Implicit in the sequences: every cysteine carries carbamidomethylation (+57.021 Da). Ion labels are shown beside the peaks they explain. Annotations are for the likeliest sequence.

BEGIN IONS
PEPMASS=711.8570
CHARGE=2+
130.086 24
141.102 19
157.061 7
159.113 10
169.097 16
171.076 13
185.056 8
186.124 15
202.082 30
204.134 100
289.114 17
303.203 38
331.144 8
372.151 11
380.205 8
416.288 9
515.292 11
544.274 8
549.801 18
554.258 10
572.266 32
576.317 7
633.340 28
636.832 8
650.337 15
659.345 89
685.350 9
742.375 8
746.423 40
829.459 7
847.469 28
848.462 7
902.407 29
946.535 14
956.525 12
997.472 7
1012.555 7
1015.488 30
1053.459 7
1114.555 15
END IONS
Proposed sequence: no peptide assigned
Observed mass: 1421.699 Da

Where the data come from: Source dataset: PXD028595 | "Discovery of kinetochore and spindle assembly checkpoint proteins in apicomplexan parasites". The sample derives from Plasmodium berghei anka. The sample: strain: ANKA; extract: immunoprecipitation (on-bead digest). The instrument was Q Exactive HF.